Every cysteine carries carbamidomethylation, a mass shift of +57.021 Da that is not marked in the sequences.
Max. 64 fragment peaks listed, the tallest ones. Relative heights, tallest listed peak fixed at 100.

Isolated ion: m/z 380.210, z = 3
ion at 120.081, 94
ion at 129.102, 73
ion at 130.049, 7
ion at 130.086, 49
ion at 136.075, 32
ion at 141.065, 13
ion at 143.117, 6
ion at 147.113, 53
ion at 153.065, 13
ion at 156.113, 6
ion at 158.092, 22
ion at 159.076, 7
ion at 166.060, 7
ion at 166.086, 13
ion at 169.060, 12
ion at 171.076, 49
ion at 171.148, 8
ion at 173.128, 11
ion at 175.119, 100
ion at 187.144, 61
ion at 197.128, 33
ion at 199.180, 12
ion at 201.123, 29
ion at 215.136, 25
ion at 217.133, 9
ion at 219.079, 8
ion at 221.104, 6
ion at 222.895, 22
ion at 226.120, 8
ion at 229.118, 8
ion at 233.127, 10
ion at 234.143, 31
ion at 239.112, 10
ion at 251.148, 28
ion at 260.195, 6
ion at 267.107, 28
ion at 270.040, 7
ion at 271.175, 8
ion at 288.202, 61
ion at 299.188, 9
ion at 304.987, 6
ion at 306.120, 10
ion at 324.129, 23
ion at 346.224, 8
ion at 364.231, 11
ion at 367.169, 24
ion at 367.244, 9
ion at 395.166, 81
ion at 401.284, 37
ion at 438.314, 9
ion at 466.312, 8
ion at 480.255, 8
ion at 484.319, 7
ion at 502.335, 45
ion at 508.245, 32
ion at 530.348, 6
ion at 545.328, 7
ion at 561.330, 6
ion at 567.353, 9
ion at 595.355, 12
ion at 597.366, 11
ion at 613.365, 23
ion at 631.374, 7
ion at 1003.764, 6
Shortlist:
#1 HEGALETLLR: 0.99
Elemental formula: C49H83N15O16
Explained intensity: 38%
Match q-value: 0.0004
Source protein: Programmed cell death 6-interacting protein (Pdcd6ip, Q9WU78)
Organism: Mus musculus
Measured neutral mass: 1137.608 Da
Order not fixed by the main ion series: H1-E2
Matched peaks: [(175.119, "y(1)"), (288.202, "y(2)"), (401.284, "y(3)"), (502.335, "y(4)"), (631.374, "y(5)"), (267.107, "b(2)"), (324.129, "b(3)"), (395.166, "b(4)"), (508.245, "b(5)"), (158.092, "y(1)-NH3"), (271.175, "y(2)-NH3"), (484.319, "y(4)-H2O"), (613.365, "y(5)-H2O"), (306.120, "b(3)-H2O"), (239.112, "a(2)"), (367.169, "a(4)"), (480.255, "a(5)")]

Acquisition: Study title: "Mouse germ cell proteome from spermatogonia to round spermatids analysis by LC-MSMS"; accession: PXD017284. Species of origin: Mus musculus. Conditions of this sample: material: male germ cells; fraction: fraction 2. The digesting enzyme was trypsin. The spectra come from Q Exactive HF, and fragmentation was by HCD.